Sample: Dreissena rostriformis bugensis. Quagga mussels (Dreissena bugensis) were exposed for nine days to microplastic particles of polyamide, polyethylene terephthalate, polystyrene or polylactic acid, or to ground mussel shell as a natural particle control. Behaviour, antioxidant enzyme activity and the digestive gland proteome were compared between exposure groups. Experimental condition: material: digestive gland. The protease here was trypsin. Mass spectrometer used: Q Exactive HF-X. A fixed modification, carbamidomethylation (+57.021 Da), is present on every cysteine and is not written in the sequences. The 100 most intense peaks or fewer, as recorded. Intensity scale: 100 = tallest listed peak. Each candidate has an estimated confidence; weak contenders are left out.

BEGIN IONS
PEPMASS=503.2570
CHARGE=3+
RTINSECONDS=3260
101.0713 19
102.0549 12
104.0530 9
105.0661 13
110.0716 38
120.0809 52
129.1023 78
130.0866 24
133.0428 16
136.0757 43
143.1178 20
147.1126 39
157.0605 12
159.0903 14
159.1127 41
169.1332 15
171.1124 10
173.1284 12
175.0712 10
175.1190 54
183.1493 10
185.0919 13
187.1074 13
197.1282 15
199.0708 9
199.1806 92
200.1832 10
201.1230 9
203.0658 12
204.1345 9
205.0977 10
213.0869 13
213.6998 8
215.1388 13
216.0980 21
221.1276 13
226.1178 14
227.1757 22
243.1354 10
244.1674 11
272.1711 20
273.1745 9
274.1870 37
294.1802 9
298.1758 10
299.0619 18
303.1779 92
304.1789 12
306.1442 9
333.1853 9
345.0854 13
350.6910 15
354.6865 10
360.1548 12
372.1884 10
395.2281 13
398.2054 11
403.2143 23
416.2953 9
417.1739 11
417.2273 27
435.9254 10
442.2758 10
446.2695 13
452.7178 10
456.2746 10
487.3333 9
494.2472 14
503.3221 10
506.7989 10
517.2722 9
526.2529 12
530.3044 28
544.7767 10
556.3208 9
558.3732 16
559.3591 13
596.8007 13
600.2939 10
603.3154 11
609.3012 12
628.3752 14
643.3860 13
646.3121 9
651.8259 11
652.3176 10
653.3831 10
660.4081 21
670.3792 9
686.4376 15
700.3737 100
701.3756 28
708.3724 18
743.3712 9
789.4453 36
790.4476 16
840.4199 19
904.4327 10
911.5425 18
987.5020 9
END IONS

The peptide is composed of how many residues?
Number of residues: 13.

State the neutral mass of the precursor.
(m/z − 1.00728) × 3 = 1506.749 Da.

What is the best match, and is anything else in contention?
IIETFGM(ox)PGKDQR (0.99)

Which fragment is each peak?
175.1190 → y1
303.1779 → y2
603.3154 → y5
700.3737 → y6
350.6910 → y6++
904.4327 → y8
452.7178 → y8++
526.2529 → y9++
227.1757 → b2
987.5020 → y9-CH4SO
199.1806 → a2
306.1442 → internal TFG
372.1884 → internal KDQ
398.2054 → internal PGKD
101.0713 → immonium Q
102.0549 → immonium E
104.0530 → immonium M
120.0809 → immonium F
200.1832 → a2 13C
304.1789 → y2 13C
701.3756 → y6 13C
Apparently also in the isolation window: SQETLLTGR (2+), giving b2 216.0980, y3 333.1853, y4 446.2695, y5 559.3591, y6 660.4081, y7 789.4453